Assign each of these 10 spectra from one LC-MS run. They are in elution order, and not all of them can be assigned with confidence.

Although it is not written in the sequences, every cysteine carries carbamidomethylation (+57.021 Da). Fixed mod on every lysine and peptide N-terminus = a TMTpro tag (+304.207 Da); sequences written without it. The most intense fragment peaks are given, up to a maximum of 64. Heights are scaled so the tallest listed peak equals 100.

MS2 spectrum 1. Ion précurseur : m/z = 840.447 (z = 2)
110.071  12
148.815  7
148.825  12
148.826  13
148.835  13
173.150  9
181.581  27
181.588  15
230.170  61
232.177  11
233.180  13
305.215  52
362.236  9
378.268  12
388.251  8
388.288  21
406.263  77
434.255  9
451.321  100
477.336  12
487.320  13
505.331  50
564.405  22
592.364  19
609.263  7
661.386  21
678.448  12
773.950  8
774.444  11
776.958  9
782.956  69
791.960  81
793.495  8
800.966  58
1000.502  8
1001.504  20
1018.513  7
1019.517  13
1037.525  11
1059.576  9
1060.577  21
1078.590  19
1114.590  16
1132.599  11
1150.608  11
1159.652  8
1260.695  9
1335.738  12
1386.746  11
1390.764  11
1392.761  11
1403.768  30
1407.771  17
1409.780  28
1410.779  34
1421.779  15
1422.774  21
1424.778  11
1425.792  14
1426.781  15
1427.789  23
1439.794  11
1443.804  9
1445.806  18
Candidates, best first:
- TVSS[+79.9663]ENNIK - secure, 98%
Elemental formula: C56[13C]14H121N14[15N]4O26P; Backbone bonds with an ion: 6 of 8; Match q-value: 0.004; Protein's organism: Plasmodium falciparum
Peak annotations: y1 451.321; y2 564.405; y3 678.448; b1 406.263; b2 505.331; b3 592.364; b2-H2O 487.320; b4-H3PO4 661.386; b7-H3PO4 1018.513; a1 378.268; a2 477.336; whole tag 305.215

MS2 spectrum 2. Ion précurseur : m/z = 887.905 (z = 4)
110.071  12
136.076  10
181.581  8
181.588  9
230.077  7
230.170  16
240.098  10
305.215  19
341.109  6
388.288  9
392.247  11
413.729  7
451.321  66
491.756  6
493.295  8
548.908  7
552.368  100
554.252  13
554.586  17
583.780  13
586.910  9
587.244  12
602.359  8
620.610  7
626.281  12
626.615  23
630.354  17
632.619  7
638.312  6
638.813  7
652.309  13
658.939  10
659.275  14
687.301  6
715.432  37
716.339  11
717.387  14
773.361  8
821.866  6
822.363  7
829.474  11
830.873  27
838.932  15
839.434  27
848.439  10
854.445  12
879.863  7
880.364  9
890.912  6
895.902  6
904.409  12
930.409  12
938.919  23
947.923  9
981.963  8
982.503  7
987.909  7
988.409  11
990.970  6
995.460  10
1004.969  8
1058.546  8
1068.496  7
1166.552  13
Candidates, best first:
- STHSHQS[+79.9663]DHQNDFSLQQEDNNYTK - secure, 99%
Elemental formula: C133[13C]14H221N40[15N]4O56P; Backbone bonds with an ion: 12 of 23; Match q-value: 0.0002; Protein's organism: Plasmodium falciparum
Peak annotations: y1 451.321; y2 552.368; y3 715.432; y4 829.474; y6 1058.546; b1 392.247; b2 493.295; b3 630.354; b4 717.387; b5 854.445; b6 982.503; b6++ 491.756; b12++ 879.863; b12+++ 586.910; b8-H3PO4 1166.552; b8-H3PO4++ 583.780; b9-H3PO4++ 652.309; b10-H3PO4++ 716.339; b11-H3PO4++ 773.361; b12-H3PO4++ 830.873; b13-H3PO4++ 904.409; b14-H3PO4++ 947.923; b14-H2O++ 987.909; b14-NH3++ 988.409; b16-H3PO4++ 1068.496; a3 602.359; ND internal 230.077; Imm-H 110.071; Imm-Y 136.076; whole tag 305.215; b12+++ M+1 587.244; b12++ M+1 880.364

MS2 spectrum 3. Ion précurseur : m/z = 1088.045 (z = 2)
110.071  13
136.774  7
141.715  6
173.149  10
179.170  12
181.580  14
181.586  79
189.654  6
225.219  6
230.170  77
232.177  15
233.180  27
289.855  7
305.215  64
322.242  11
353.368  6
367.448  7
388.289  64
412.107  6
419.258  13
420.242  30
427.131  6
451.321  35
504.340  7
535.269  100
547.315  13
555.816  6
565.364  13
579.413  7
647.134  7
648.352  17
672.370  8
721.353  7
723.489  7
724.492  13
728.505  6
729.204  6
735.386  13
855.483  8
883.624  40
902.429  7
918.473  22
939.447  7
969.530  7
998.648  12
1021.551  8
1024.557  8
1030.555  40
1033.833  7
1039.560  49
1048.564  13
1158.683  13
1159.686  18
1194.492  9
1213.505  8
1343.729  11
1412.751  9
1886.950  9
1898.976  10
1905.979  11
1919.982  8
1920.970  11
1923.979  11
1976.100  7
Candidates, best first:
- DDLSS[+79.9663]DCDKK - probable, 95%
Elemental formula: C69[13C]21H151N16[15N]6O34PS; Backbone bonds with an ion: 8 of 9; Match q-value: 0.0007; Protein's organism: Plasmodium falciparum
Peak annotations: y1 451.321; y2 883.624; y3 998.648; y4 1158.683; b1 420.242; b2 535.269; b3 648.352; b4 735.386; b8-H3PO4 1194.492; whole tag 305.215

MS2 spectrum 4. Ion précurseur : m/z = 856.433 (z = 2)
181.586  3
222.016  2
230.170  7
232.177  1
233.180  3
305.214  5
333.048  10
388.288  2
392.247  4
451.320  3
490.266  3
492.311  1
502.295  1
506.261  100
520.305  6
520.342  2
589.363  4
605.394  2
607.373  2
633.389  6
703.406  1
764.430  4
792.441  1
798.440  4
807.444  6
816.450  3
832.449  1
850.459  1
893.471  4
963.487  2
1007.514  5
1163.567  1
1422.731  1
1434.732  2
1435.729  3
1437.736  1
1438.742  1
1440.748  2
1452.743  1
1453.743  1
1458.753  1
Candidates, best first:
- SQLMENSS[+79.9663]K - favoured, 75%
- SQLMENS[+79.9663]SK - outside chance, 25%
Same sequence; the site is what is uncertain.
Protein's organism: Plasmodium falciparum
Peak annotations (best match): y1 451.320; b1 392.247; b2 520.305; b3 633.389; b4 764.430; b5 893.471; b6 1007.514; y2-H3PO4 520.342; y3-H3PO4 607.373; y5-H3PO4 850.459; b2-H2O 502.295; b8-H3PO4 1163.567; a2 492.311; a3 605.394; precursor-H3PO4++ 807.444; whole tag 305.214

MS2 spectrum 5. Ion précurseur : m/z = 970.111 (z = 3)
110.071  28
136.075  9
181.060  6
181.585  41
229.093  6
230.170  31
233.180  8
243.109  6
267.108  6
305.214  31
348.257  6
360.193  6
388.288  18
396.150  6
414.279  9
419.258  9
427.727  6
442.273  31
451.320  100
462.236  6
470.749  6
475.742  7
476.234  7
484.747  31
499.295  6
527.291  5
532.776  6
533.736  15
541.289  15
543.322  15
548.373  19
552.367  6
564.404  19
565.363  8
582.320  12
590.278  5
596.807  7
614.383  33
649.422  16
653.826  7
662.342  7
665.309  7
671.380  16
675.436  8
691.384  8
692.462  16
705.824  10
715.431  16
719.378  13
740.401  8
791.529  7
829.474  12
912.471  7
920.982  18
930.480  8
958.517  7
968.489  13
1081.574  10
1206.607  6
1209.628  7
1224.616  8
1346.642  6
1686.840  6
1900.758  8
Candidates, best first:
- HTQS[+79.9663]NNIQNFS[+79.9663]SQENTYK - uncertain, 50%
- HTQS[+79.9663]NNIQNFSS[+79.9663]QENTYK - uncertain, 45%
Same sequence; the site is what is uncertain.
Protein's organism: Plasmodium falciparum
Peak annotations (best match): y1 451.320; y2 614.383; y3 715.431; y4 829.474; y5 958.517; b1 442.273; b2 543.322; b3 671.380; b6++ 533.736; b7++ 590.278; b4-H3PO4 740.401; b5-H3PO4++ 427.727; b6-H3PO4 968.489; b6-H3PO4++ 484.747; b7-H3PO4 1081.574; b7-H3PO4++ 541.289; b8-H3PO4 1209.628; b9-H3PO4++ 662.342; a1 414.279; NN internal 229.093; QN internal 243.109; Imm-H 110.071; Imm-Y 136.075; whole tag 305.214

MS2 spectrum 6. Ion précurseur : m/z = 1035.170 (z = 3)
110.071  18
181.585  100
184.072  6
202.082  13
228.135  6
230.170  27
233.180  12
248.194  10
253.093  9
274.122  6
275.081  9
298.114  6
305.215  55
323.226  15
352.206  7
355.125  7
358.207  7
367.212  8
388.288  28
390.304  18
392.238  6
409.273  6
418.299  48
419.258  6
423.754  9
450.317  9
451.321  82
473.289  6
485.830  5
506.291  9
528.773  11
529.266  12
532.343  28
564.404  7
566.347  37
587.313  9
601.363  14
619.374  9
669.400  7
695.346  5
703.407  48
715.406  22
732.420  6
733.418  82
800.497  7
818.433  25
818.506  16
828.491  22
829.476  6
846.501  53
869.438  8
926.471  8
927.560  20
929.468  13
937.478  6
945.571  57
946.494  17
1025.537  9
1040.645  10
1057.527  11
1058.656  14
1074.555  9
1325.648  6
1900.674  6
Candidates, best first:
- INSNIVICNS[+79.9663]NTSEVQQDHDK - uncertain, 50%
- INSNIVICNSNT[+79.9663]SEVQQDHDK - outside chance, 25%
- INSNIVICNSNTS[+79.9663]EVQQDHDK - outside chance, 20%
Same sequence; the site is what is uncertain.
Protein's organism: Plasmodium falciparum
Peak annotations (best match): y1 451.321; y2 566.347; y3 703.407; y3++ 352.206; y4 818.433; y5 946.494; y6 1074.555; y7++ 587.313; y9++ 695.346; b1 418.299; b2 532.343; b3 619.374; b4 733.418; b5 846.501; b6 945.571; b7 1058.656; y5-NH3 929.468; y6-NH3 1057.527; y6-H2O++ 528.773; y6-NH3++ 529.266; b3-H2O 601.363; b4-H2O 715.406; b5-H2O 828.491; b5-NH3 829.476; b6-H2O 927.560; b7-H2O 1040.645; a1 390.304; a5 818.506; NS-H2O internal 184.072; NS internal 202.082; NI internal 228.135; DH internal 253.093; IC internal 274.122; CN internal 275.081; Imm-H 110.071; whole tag 305.215

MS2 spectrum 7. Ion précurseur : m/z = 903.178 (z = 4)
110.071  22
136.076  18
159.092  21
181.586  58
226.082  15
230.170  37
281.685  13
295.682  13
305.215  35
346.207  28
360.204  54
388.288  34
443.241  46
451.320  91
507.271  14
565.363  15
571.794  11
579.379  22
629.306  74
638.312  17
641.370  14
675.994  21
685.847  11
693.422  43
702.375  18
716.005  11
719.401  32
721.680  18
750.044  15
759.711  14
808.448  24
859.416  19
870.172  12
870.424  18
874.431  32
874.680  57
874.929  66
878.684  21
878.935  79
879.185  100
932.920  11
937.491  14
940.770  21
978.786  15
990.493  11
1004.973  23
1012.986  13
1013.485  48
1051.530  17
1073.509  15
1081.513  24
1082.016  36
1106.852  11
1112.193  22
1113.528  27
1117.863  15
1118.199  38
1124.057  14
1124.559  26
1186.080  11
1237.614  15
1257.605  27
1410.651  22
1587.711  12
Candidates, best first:
- REEPS[+79.9663]QEDLYGYRDHIWNEDNQK - secure, 99%
Elemental formula: C141[13C]14H232N39[15N]4O54P; Backbone bonds with an ion: 9 of 22; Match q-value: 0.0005; Protein's organism: Plasmodium falciparum
Peak annotations: y1 451.320; y2 579.379; y3 693.422; y4 808.448; y5 937.491; y6 1051.530; y7 1237.614; b2++ 295.682; b3 719.401; b3++ 360.204; b3-NH3 702.375; b5-H3PO4++ 443.241; b6-H3PO4++ 507.271; b7-H3PO4++ 571.794; b8-H3PO4 1257.605; b8-H3PO4++ 629.306; b9-H3PO4++ 685.847; b14-H3PO4++ 1012.986; b15-H3PO4++ 1081.513; precursor-H3PO4++++ 878.684; Imm-H 110.071; Imm-Y 136.076; Imm-W 159.092; whole tag 305.215; precursor-H3PO4++++ M+1 878.935; precursor-H3PO4++++ M+2 879.185; b15-H3PO4++ M+1 1082.016

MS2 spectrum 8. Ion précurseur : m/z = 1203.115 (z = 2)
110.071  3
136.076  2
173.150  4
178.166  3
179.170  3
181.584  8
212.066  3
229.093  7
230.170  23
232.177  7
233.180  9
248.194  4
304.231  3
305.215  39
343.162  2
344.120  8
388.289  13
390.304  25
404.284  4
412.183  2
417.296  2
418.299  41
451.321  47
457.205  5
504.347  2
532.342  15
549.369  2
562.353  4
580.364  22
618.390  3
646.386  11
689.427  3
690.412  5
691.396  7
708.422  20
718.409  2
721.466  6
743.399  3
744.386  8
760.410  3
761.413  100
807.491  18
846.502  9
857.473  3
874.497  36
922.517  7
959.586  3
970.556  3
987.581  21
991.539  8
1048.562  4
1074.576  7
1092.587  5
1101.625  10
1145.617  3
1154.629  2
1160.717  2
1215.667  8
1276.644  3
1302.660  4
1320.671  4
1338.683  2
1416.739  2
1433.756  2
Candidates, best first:
- INNDIINNTS[+79.9663]DVQEK - probable, 95%
- INNDIINNT[+79.9663]SDVQEK - outside chance, 5%
Same sequence; the site is what is uncertain.
Elemental formula: C86[13C]14H168N23[15N]4O38P; Backbone bonds with an ion: 13 of 14; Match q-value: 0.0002; Protein's organism: Plasmodium falciparum
Peak annotations (best match): y1 451.321; y2 580.364; y3 708.422; y4 807.491; y5 922.517; b1 418.299; b2 532.342; b3 646.386; b4 761.413; b5 874.497; b6 987.581; b7 1101.625; b8 1215.667; y2-H2O 562.353; y3-H2O 690.412; y3-NH3 691.396; y6-H3PO4 991.539; y7-H3PO4 1092.587; y9-H3PO4 1320.671; y10-H3PO4 1433.756; b4-H2O 743.399; b4-NH3 744.386; b5-NH3 857.473; b6-NH3 970.556; a1 390.304; a2 504.347; a3 618.390; a5 846.502; a6 959.586; NN internal 229.093; NDI internal 343.162; NND internal 344.120; NNDI internal 457.205; whole tag 305.215

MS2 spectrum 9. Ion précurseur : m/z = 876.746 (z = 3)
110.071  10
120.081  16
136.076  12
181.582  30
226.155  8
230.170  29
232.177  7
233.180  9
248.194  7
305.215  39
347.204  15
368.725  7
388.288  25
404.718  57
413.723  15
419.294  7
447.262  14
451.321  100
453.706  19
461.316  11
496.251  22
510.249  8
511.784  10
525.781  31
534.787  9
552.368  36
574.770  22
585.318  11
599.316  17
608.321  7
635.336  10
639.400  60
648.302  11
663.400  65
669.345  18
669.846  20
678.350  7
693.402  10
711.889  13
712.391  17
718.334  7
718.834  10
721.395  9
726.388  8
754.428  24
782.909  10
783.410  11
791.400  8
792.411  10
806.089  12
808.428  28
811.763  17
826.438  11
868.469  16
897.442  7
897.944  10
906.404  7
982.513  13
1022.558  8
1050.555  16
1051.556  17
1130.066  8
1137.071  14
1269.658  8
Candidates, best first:
- RYS[+79.9663]DIEFAS[+79.9663]LNNDSTK - secure, 99%
Elemental formula: C95[13C]14H174N24[15N]4O42P2; Backbone bonds with an ion: 11 of 15; Protein's organism: Plasmodium falciparum
Peak annotations: y1 451.321; y2 552.368; y3 639.400; y4 754.428; y5 868.469; y6 982.513; b1 461.316; b4 906.404; b4++ 453.706; b5++ 510.249; b6++ 574.770; b7++ 648.302; b3-H3PO4 693.402; b3-H3PO4++ 347.204; b4-H3PO4 808.428; b4-H3PO4++ 404.718; b6-H3PO4 1050.555; b6-H3PO4++ 525.781; b7-H3PO4++ 599.316; b9-H3PO4++ 718.334; Imm-F 120.081; Imm-Y 136.076; whole tag 305.215; b9-H3PO4++ M+1 718.834; b6-H3PO4 M+1 1051.556

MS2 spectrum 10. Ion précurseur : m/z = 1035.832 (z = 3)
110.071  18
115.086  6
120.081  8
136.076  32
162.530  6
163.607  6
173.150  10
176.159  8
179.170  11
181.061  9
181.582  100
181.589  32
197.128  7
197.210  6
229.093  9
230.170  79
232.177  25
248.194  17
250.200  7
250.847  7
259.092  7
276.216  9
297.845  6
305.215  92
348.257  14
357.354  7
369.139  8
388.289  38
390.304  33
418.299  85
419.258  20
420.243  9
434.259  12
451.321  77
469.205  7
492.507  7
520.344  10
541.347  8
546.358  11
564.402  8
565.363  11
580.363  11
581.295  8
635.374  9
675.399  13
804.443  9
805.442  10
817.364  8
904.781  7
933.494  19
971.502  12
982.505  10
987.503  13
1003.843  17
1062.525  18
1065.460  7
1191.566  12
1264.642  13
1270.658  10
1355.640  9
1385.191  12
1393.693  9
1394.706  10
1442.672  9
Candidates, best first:
- LQEEEEEYS[+79.9663]FYEDM[+15.9949]KK - uncertain, 60%
- LQEEEEEYSFY[+79.9663]EDM[+15.9949]KK - outside chance, 25%
- LQEEEEEY[+79.9663]SFYEDM[+15.9949]KK - outside chance, 15%
Same sequence; the site is what is uncertain.
Protein's organism: Plasmodium falciparum
Peak annotations (best match): y1 451.321; b1 418.299; b2 546.358; b3 675.399; b4 804.443; b5 933.494; b6 1062.525; b7 1191.566; a1 390.304; Imm-F 120.081; Imm-Y 136.076; whole tag 305.215

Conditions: The sample was prepared from Plasmodium falciparum 3D7. The study examines how stimulation loop phosphorylation (T695) and cGMP binding regulate the Plasmodium falciparum cGMP-dependent protein kinase PKG during egress. Schizonts from a PKG-GFP control line and rapamycin-treated T695A and T695E mutant lines were synchronised with compound 2, released for 15 minutes, and profiled by TMTpro 18-plex phosphoproteomics. All conditions are mixed in each run. Sample conditions: strain: 3D7; material: schizonts; treatment: compound 2 for 2 h then washout for 15 min; extract: phosphopeptides (SMOAC TiO2 and Fe-NTA), high pH reversed-phase fraction; tmt mix: PKG-GFP control, pkg T695A and pkg T695E lines (rapamycin treated), 3 biological x 2 technical replicates; fraction: 4. Protein cleavage by trypsin. Setup: Orbitrap Eclipse, HCD.